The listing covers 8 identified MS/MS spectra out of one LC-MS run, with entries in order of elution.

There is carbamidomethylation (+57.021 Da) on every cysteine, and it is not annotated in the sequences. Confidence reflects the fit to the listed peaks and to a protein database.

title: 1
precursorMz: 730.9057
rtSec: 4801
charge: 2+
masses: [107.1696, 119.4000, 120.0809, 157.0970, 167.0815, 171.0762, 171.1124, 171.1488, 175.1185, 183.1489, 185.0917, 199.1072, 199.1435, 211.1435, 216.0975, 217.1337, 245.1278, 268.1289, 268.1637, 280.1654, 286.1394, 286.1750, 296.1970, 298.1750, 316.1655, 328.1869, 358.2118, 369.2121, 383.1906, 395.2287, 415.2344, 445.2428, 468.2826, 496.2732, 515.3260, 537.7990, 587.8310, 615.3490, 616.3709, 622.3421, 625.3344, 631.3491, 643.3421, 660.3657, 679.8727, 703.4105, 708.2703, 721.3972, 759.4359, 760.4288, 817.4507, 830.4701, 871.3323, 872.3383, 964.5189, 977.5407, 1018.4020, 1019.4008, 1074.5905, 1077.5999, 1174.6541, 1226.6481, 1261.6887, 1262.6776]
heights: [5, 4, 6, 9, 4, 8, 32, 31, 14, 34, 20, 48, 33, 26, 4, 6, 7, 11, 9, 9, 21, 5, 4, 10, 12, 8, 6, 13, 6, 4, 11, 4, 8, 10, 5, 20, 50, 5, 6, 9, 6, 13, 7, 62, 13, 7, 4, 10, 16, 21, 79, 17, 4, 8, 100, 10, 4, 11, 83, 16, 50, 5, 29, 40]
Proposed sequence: VVSTPFAVPSSLTR
ID confidence: 99%
Ions assigned:
120.0809: F immonium
171.1488: a2
175.1185: y1
199.1435: b2
268.1289: internal STP-H2O
268.1637: b3-H2O
286.1394: internal STP
286.1750: b3
316.1655: internal PFA
369.2121: b4-H2O
415.2344: internal PFAV
537.7990: y10 2+
631.3491: b6
643.3421: y6-NH3
660.3657: y6
759.4359: y7
830.4701: y8
977.5407: y9
1074.5905: y10
1262.6776: y12

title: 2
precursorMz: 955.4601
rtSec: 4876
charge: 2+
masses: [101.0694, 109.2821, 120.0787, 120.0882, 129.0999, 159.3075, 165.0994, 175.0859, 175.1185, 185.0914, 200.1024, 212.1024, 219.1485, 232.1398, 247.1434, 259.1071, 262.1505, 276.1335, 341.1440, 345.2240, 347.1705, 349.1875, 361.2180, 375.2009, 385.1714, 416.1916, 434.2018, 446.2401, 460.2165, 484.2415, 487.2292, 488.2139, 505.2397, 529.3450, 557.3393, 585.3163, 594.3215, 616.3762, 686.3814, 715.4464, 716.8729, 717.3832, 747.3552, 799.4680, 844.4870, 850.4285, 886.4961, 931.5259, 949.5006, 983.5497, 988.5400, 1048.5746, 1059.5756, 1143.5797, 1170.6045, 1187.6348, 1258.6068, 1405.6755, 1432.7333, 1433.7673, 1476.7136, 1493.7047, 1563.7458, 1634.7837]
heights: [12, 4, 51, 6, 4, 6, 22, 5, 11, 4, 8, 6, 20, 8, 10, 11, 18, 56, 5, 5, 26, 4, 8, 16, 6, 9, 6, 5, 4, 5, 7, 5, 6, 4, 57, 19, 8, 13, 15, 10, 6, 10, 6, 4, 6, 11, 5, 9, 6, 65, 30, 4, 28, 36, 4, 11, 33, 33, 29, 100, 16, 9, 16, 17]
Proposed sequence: FQASAFDCPSLEPVVSR
ID confidence: 99%
Ions assigned:
101.0694: Q immonium
120.0787: F immonium
175.1185: y1
185.0914: internal PS
200.1024: internal QA
259.1071: b2-NH3
262.1505: y2
276.1335: b2
347.1705: b3
361.2180: y3
416.1916: b4-H2O
434.2018: b4
487.2292: b5-H2O
488.2139: b5-NH3
505.2397: b5
557.3393: y5
686.3814: y6
799.4680: y7
886.4961: y8
983.5497: y9
1143.5797: y10
1258.6068: y11
1405.6755: y12
1476.7136: y13
1563.7458: y14
1634.7837: y15

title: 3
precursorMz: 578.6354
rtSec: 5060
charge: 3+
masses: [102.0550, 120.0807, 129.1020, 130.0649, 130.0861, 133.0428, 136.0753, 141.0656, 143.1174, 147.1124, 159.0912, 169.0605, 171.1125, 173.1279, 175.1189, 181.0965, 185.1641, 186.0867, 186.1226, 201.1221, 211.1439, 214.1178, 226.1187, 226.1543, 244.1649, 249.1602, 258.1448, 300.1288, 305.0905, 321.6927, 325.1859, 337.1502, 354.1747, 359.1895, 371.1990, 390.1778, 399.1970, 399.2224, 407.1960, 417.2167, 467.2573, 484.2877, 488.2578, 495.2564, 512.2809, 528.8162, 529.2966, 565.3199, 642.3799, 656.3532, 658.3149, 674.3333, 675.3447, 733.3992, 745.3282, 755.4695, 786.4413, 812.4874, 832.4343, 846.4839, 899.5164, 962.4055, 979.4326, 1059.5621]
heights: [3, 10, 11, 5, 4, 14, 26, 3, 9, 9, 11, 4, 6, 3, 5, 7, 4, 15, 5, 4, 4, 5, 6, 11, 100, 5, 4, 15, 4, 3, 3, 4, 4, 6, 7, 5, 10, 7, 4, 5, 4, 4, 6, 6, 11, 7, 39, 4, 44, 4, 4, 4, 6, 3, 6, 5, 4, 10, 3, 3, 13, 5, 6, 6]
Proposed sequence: ANNVLYCSGILGLDPK
ID confidence: 99%
Ions assigned:
129.1020: y1-H2O
130.0861: y1-NH3
133.0428: C(cam) immonium
136.0753: Y immonium
143.1174: internal GI-CO
147.1124: y1
169.0605: b2-NH3
171.1125: internal GI
186.0867: b2
186.1226: internal NV-CO
214.1178: internal NV
226.1543: y2-H2O
244.1649: y2
258.1448: internal SGI
300.1288: b3
305.0905: internal CSG
321.6927: y6 2+
359.1895: y3
399.1970: b4
399.2224: internal LGLD
484.2877: a5
495.2564: b5-NH3
512.2809: b5
529.2966: y5
642.3799: y6
658.3149: b6-NH3
675.3447: b6
755.4695: y7
812.4874: y8
899.5164: y9
962.4055: b9-NH3
979.4326: b9

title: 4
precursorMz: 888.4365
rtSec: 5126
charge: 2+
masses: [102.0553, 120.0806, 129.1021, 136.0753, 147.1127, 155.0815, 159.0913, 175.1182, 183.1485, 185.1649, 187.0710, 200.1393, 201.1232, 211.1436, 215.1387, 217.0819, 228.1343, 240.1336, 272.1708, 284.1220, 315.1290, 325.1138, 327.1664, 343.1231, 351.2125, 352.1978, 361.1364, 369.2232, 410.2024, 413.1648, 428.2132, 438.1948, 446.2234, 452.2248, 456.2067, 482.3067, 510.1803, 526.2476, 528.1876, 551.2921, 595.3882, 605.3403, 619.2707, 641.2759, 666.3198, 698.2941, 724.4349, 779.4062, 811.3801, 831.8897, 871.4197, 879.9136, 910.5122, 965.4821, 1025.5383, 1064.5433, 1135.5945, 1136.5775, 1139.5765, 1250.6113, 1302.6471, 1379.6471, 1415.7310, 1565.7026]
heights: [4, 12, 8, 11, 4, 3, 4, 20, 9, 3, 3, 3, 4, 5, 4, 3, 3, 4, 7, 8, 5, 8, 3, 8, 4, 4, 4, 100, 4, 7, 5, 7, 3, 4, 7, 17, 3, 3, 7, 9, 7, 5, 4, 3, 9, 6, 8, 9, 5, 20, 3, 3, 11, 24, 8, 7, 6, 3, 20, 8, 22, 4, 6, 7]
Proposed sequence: LPGEEDAVWIDVYNR
ID confidence: 99%
Ions assigned:
102.0553: E immonium
136.0753: Y immonium
159.0913: W immonium
175.1182: y1
183.1485: a2
211.1436: b2
284.1220: internal PGE
413.1648: internal PGEE
452.2248: y3
526.2476: b5
551.2921: y4
641.2759: b6
666.3198: y5
779.4062: y6
811.3801: b8
831.8897: y14 2+
879.9136: precursor-NH3 2+
965.4821: y7
1064.5433: y8
1135.5945: y9
1250.6113: y10
1379.6471: y11
Looks chimeric with: ESGSLYNDWEILPPR, 2+, precursor 888.43. Ions: b2 217.0819, y2 272.1708, b4 361.1364, y3 369.2232, y4 482.3067, y5 595.3882, y6 724.4349, y7 910.5122, y8 1025.5383, y9 1139.5765, y10 1302.6471, y11 1415.7310

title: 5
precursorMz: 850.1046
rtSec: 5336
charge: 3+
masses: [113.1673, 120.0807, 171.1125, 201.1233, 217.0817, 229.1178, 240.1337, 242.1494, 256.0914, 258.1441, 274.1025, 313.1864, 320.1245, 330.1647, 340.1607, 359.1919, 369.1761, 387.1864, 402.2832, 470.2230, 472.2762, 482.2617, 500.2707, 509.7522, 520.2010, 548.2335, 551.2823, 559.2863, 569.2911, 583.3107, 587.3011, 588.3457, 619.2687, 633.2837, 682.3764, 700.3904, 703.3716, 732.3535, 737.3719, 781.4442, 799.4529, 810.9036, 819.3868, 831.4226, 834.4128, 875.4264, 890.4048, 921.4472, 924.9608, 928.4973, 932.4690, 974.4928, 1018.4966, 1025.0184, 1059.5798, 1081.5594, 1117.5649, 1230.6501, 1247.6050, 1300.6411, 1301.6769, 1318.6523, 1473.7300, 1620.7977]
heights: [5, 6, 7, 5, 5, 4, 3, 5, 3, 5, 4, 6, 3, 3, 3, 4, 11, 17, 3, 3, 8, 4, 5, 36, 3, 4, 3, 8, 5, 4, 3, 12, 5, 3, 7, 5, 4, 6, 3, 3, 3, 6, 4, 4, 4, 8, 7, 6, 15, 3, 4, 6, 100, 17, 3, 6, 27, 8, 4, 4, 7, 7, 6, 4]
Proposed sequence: LGSEITVVEFGDAIVPSMDGEVRK
ID confidence: 99%
Ions assigned:
120.0807: F immonium
171.1125: b2
201.1233: internal TV
217.0817: internal SE
229.1178: internal VE
240.1337: b3-H2O
256.0914: internal GSE-H2O
258.1441: b3
274.1025: internal GSE
320.1245: internal FGD
330.1647: internal SEI
359.1919: a4
369.1761: b4-H2O
387.1864: b4
402.2832: y3
472.2762: a5
482.2617: b5-H2O
500.2707: b5
509.7522: y9 2+
559.2863: y10 2+
583.3107: b6-H2O
588.3457: y5
682.3764: b7-H2O
700.3904: b7
703.3716: y6
737.3719: y14 2+
781.4442: b8-H2O
799.4529: b8
810.9036: y15 2+
834.4128: y7
875.4264: y16 2+
921.4472: y8
924.9608: y17 2+
928.4973: b9
974.4928: y18 2+
1018.4966: y9
1025.0184: y19 2+
1081.5594: y20 2+
1117.5649: y10
1230.6501: y11
1247.6050: b12
1300.6411: b13-H2O
1301.6769: y12
1318.6523: b13
1473.7300: y14
1620.7977: y15

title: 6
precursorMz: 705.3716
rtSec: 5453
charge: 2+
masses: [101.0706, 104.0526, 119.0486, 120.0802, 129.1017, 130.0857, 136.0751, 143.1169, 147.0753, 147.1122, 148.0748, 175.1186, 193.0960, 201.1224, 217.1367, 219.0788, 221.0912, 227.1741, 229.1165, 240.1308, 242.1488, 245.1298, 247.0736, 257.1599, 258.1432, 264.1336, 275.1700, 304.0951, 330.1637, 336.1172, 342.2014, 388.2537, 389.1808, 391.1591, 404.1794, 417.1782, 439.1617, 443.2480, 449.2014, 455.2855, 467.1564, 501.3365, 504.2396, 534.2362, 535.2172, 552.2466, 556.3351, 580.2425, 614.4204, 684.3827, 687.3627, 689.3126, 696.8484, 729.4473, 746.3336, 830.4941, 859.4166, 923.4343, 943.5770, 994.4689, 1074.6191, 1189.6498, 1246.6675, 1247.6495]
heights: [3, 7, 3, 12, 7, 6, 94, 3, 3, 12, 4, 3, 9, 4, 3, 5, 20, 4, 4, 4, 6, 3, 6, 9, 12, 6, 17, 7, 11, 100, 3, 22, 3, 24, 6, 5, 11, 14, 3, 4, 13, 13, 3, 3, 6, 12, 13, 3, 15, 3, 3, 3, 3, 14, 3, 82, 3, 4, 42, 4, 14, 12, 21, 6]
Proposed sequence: YGDMITDLLLQK
ID confidence: 99%
Ions assigned:
101.0706: Q immonium
104.0526: M immonium
129.1017: y1-H2O
130.0857: y1-NH3
136.0751: Y immonium
147.1122: y1
193.0960: a2
201.1224: internal DL-CO
217.1367: internal MI-CO
219.0788: internal DM-CO
221.0912: b2
227.1741: internal LL
229.1165: internal DL
242.1488: internal LQ
245.1298: internal MI
247.0736: internal DM
257.1599: y2-H2O
258.1432: y2-NH3
275.1700: y2
304.0951: internal GDM
330.1637: internal ITD
336.1172: b3
342.2014: internal DLL
388.2537: y3
417.1782: internal GDMI
439.1617: a4
443.2480: internal ITDL
455.2855: internal DLLL
467.1564: b4
501.3365: y4
552.2466: a5
580.2425: b5
614.4204: y5
696.8484: precursor-NH3 2+
729.4473: y6
830.4941: y7
943.5770: y8
1074.6191: y9
1189.6498: y10
1246.6675: y11

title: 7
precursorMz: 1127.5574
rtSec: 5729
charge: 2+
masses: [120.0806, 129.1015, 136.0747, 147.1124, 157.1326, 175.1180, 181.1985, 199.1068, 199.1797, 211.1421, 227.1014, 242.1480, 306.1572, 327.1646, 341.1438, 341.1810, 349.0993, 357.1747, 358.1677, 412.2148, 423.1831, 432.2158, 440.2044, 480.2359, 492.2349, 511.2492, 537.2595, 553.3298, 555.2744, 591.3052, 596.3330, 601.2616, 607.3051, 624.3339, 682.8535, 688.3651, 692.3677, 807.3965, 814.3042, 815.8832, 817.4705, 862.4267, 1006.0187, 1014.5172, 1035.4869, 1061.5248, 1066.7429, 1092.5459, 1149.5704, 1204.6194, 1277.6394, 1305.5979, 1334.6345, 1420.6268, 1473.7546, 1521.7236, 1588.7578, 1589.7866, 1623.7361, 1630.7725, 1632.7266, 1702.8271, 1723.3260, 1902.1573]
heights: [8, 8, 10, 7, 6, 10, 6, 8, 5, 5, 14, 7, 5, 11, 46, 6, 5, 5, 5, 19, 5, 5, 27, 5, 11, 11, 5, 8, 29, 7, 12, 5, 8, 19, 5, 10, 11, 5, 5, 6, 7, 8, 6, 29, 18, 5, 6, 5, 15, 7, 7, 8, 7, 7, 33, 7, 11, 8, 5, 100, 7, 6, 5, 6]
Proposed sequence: ALPENVPLDEDEDLIVWMR
ID confidence: 99%
Ions assigned:
157.1326: a2
175.1180: y1
306.1572: y2
341.1438: internal PEN
492.2349: y3
537.2595: internal PENVP
591.3052: y4
596.3330: a6
607.3051: b6-NH3
624.3339: b6
815.8832: y13 2+
817.4705: y6
1035.4869: y17 2+
1061.5248: y8
1305.5979: y10
1420.6268: y11
1630.7725: y13

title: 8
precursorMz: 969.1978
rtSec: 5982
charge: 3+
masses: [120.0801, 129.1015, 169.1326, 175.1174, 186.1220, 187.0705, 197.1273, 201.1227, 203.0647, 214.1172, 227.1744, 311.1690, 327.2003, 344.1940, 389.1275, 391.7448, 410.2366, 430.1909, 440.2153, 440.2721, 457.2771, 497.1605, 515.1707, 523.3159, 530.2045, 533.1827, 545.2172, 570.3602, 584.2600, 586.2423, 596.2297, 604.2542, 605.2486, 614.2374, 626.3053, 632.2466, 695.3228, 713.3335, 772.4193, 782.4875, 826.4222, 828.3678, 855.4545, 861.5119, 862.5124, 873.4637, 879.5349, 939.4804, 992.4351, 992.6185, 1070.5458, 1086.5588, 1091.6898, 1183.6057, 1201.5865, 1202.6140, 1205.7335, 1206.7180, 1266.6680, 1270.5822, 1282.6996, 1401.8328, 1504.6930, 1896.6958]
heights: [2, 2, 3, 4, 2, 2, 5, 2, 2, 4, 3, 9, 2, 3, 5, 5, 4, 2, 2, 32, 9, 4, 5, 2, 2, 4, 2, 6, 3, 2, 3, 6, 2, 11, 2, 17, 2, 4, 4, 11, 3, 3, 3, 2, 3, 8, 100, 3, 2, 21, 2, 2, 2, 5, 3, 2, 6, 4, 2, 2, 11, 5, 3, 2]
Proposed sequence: SDGESGVPVFLISDTPVNVLPPGLNLLR
ID confidence: 90%
Ions assigned:
120.0801: F immonium
169.1326: internal VP-CO
175.1174: y1
186.1220: internal VN-CO
187.0705: internal GE
197.1273: internal VP
201.1227: internal IS
203.0647: b2
214.1172: internal VN
227.1744: internal LI
311.1690: internal PVN
327.2003: internal NVL
344.1940: internal PVF
389.1275: b4
391.7448: y7 2+
410.2366: internal PVNV
440.2721: y8 2+
457.2771: internal PVFL
515.1707: b6-H2O
533.1827: b6
570.3602: internal PVFLI
604.2542: a7
614.2374: b7-H2O
632.2466: b7
782.4875: y7
828.3678: b9
862.5124: y8-NH3
879.5349: y8
992.6185: y9
1091.6898: y10
1183.6057: b12-H2O
1201.5865: b12
1205.7335: y11
1401.8328: y13
1504.6930: b15

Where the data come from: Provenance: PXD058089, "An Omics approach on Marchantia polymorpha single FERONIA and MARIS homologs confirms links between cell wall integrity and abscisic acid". The biological source of the sample is Marchantia polymorpha. Recorded for this sample: run type: fraction series; material: thallus with rhizoids; pooled conditions: Tak-1, Tak-2, Mpfer-1, Mpmri-1; extract: strong cation exchange fractionation; fraction: SCX fraction 7. Digestion protease: trypsin. Fragmentation by HCD; spectra measured on Q Exactive Plus.